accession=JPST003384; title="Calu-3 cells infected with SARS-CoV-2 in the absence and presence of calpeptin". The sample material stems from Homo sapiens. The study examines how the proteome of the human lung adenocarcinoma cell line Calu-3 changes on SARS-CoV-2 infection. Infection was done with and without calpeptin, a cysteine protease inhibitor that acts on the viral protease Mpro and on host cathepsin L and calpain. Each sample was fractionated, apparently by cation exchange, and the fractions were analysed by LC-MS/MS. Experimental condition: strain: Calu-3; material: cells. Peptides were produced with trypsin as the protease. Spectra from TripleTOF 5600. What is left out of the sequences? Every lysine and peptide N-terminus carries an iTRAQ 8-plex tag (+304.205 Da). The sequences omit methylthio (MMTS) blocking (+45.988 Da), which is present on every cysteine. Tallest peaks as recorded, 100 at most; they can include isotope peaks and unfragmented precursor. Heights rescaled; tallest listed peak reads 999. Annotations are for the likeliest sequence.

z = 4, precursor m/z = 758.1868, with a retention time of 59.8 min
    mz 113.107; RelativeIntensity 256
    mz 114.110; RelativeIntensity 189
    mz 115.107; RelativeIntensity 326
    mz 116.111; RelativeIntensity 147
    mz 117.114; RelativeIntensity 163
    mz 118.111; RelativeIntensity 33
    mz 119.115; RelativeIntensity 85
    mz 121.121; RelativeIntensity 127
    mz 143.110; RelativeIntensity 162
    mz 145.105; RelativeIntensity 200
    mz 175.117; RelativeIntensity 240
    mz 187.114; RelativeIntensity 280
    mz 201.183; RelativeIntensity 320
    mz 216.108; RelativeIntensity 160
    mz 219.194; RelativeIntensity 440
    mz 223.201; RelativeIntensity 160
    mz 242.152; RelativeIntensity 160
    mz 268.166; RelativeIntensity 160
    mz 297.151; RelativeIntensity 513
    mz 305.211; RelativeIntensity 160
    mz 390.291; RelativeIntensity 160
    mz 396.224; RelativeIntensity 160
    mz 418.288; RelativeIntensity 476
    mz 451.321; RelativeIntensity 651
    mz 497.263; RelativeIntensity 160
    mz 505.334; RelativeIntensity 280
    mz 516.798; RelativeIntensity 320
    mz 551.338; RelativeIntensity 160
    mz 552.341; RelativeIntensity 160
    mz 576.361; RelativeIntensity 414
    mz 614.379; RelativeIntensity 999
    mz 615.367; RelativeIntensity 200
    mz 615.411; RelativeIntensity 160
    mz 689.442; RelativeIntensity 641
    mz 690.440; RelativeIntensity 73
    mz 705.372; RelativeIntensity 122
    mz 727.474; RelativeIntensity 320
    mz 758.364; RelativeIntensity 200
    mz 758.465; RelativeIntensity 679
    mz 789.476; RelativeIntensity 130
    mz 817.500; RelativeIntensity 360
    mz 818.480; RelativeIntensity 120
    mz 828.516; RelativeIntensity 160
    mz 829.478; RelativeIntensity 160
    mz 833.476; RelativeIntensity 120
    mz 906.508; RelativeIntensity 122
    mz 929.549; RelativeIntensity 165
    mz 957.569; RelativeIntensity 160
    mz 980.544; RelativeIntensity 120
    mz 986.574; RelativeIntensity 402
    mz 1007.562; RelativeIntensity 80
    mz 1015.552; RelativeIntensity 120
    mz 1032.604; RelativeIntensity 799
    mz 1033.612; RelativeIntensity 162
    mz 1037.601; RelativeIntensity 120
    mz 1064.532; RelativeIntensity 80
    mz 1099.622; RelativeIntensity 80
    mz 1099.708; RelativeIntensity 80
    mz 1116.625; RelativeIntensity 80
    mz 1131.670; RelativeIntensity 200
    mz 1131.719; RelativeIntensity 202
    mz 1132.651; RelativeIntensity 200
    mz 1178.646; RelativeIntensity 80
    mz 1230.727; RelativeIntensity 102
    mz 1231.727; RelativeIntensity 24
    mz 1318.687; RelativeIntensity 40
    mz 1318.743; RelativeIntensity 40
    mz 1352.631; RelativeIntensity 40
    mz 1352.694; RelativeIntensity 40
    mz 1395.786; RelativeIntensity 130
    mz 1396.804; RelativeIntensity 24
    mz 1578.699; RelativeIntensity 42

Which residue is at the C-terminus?
K, lysine.

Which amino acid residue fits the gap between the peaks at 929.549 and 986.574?
The residue matching the gap of 57.025 is glycine (G), residue mass 57.021.

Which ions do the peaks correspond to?
614.379 y2, 1032.604 b8, 451.321 y1, 689.442 b4, 418.288 b1, 576.361 b3, 986.574 y6, 817.500 b5, 115.107 reporter ion, 727.474 y3, 505.334 b2, 113.107 reporter ion, 1131.670 b9, 114.110 reporter ion, 929.549 y5, 117.114 reporter ion, 1033.612 b8 isotope, 305.211 cleaved tag, 828.516 y4, 957.569 b7-H2O, 116.111 reporter ion, 1395.786 y10, 121.121 reporter ion, 1015.552 b8-NH3, 1230.727 b10, 119.115 reporter ion, 690.440 b4 isotope, 118.111 reporter ion, 1231.727 b10 isotope

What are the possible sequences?
ISALQSAGVVVSMSPAQLGTTIYK (prob. 99%)

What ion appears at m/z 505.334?
m/z 505.334 is b2: the first 2 residues (IS), charge 1+.

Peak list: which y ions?
y1, y2, y3, y4, y5, y6 and y10.

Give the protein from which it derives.
Succinate--CoA ligase [ADP/GDP-forming] subunit alpha, mitochondrial (SUCLG1, P53597), residues 315 to 338.

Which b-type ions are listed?
b1, b2, b3, b4, b5, b8, b9 and b10.